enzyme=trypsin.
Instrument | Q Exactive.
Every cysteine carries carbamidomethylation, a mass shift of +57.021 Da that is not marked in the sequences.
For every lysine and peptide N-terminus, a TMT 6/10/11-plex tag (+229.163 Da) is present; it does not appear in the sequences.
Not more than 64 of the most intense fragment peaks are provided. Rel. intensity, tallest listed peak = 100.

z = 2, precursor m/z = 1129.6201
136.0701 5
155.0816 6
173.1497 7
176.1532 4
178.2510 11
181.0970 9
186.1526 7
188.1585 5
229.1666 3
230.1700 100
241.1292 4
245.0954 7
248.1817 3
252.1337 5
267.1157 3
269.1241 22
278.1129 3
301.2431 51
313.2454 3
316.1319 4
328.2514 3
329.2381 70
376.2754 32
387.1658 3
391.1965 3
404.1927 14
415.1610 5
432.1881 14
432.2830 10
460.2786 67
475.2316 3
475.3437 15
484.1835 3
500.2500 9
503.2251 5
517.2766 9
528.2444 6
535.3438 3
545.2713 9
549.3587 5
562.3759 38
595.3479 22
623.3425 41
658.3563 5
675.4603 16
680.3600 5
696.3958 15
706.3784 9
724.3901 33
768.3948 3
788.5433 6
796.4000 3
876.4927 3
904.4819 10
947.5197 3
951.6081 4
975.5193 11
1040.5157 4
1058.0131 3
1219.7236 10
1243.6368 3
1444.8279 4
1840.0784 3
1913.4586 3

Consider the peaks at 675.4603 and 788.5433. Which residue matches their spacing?
The spacing comes out at 113.0830. That corresponds to leucine or isoleucine (L/I), residue mass 113.0841.

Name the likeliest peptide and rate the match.
VMYTPM(ox)APGNYLISVK (confidence 99%)

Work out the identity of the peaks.
y1 (376.2754) | y2 (475.3437) | y3 (562.3759) | y4 (675.4603) | y5 (788.5433) | y6 (951.6081) | y9 (1219.7236) | b1 (329.2381) | b2 (460.2786) | b3 (623.3425) | b4 (724.3901) | b4-18 (706.3784) | b6-64 (904.4819) | b7-64 (975.5193) | b10-64 (1243.6368) | a1 (301.2431) | a2 (432.2830) | a3 (595.3479) | a4 (696.3958) | internal PG (155.0816) | internal PM(ox) (245.0954) | internal PGN (269.1241) | internal NY (278.1129) | internal PM(ox)A (316.1319) | internal NYL (391.1965) | internal PGNY (432.1881) | internal PGNYL (545.2713) | internal PGNYLI (658.3563) | whole tag (230.1700)

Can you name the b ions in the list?
b1, b2, b3 and b4.